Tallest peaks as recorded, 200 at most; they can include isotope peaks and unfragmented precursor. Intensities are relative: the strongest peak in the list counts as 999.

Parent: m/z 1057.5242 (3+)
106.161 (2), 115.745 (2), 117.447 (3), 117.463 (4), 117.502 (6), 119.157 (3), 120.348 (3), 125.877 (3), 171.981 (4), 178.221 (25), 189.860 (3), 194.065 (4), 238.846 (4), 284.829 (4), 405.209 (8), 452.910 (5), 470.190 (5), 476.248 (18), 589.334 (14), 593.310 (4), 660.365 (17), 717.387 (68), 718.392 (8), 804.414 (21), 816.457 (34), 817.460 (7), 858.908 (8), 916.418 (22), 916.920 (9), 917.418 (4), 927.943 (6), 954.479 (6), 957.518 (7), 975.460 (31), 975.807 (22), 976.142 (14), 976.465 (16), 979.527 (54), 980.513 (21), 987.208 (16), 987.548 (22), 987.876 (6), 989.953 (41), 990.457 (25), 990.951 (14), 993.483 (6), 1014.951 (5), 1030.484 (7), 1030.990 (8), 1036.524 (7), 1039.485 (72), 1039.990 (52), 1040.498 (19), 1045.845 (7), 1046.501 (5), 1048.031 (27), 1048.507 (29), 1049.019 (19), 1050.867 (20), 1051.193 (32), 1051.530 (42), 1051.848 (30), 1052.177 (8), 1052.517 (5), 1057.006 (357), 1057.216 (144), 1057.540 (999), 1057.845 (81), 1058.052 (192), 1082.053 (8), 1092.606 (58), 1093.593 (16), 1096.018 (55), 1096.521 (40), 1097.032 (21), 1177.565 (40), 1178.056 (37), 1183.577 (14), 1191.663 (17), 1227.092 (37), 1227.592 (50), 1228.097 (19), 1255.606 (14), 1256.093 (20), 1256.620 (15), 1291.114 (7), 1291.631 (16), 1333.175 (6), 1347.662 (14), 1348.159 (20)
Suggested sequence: WPHGAVGVPDQEGISDADFVLYVGALATER picked at isotope +1 (high, 90%)
Mods: none; Theoretical neutral mass: 3168.5516 Da; Explained intensity: 31%; Observed mass: 3169.551 Da (M+1 peak); Stretches of unproven order: W1-V8, P9-A17, T28-R30
Peak assignments: 405.21 = y3, 470.19 = internal PDQE, 476.25 = y4, 589.33 = y5, 660.37 = y6, 717.39 = y7, 718.39 = y7 isotope, 804.41 = b8, 816.46 = y8, 817.46 = y8 isotope, 858.91 = b17^2, 916.42 = b18^2, 916.92 = b18^2 isotope, 917.42 = b18^2 2nd isotope, 979.53 = y9, 989.95 = b19^2, 990.46 = b19^2 isotope, 990.95 = b19^2 2nd isotope, 1030.48 = b20-H2O^2, 1030.99 = b20-H2O^2 isotope, 1039.49 = b20^2, 1039.99 = b20^2 isotope, 1040.50 = b20^2 2nd isotope, 1092.61 = y10, 1093.59 = y10 isotope, 1096.02 = b21^2, 1096.52 = b21^2 isotope, 1097.03 = b21^2 2nd isotope, 1177.57 = b22^2, 1178.06 = b22^2 isotope, 1183.58 = y22^2, 1191.66 = y11, 1227.09 = b23^2, 1227.59 = b23^2 isotope, 1228.10 = b23^2 2nd isotope, 1255.61 = b24^2, 1256.09 = b24^2 isotope, 1291.11 = b25^2, 1291.63 = b25^2 isotope, 1347.66 = b26^2, 1348.16 = b26^2 isotope

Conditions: The sample: run type: standard; material: synthetic tryptic peptide pool. Precursors were fragmented using HCD; instrument: Orbitrap Fusion ETD. The sample consists of synthetic peptides.